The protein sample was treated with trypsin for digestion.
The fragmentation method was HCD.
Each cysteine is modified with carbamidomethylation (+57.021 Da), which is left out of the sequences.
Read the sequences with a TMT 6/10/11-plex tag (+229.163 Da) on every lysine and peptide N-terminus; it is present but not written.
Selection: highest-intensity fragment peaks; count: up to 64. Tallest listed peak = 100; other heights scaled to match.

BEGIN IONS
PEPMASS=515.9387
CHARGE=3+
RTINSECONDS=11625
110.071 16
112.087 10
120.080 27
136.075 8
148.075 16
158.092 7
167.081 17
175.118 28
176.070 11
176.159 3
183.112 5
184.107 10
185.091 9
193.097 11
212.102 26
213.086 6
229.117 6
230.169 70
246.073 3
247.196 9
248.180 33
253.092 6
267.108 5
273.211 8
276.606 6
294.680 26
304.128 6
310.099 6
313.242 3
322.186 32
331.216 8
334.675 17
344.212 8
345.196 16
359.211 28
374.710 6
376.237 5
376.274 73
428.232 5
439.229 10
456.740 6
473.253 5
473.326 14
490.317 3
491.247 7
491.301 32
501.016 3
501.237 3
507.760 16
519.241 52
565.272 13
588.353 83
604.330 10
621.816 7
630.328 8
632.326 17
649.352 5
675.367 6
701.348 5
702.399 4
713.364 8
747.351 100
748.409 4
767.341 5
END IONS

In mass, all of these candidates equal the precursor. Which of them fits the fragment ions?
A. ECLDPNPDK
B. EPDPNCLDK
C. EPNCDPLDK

Option A: ECLDPNPDK.

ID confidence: very strong, 99%
Peak labels:
ion	m/z
int. PN-CO	184.107
int. DP-CO	185.091
int. PN	212.102
int. DP	213.086
int. LD	229.117
intact tag	230.169
y3++	294.680
a1	331.216
b1	359.211
y1	376.274
a2	491.247
y2	491.301
b2	519.241
y3	588.353
a3	604.330
b3	632.326
y4	702.399
b4	747.351